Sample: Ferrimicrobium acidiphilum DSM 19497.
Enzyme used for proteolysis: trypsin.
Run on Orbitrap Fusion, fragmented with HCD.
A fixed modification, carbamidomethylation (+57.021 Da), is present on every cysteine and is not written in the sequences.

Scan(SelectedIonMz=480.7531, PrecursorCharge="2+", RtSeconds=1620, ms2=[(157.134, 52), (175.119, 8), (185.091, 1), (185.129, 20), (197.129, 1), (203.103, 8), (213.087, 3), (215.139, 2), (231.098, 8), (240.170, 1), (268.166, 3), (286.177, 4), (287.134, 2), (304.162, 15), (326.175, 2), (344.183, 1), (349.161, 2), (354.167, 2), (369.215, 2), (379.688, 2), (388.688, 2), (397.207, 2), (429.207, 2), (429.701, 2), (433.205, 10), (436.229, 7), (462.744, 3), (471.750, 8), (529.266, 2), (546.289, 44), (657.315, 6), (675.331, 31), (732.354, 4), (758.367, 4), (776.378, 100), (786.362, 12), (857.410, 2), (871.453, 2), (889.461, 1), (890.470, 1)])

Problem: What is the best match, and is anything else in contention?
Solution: ALTELEER
Confidence in the match: high, 99%

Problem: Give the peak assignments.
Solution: a2 157.134, y1 175.119, b2 185.129, LT-H2O internal 197.129, TE-CO internal 203.103, TE-H2O internal 213.087, LT internal 215.139, TE internal 231.098, b3-H2O 268.166, b3 286.177, y2-NH3 287.134, y2 304.162, LTE internal 344.183, y6-H2O++ 379.688, b4-H2O 397.207, y3 433.205, y7-H2O++ 436.229, precursor-H2O++ 471.750, y4-NH3 529.266, y4 546.289, y5-H2O 657.315, y5 675.331, y6-H2O 758.367, y6 776.378, y7-H2O 871.453, y7 889.461, y7 13C 890.470

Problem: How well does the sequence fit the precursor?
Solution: Error in ppm: -0.8 (calculated m/z 480.7535).

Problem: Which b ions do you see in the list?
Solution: b2 and b3.

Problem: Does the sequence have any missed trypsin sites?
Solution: Missed sites: 0.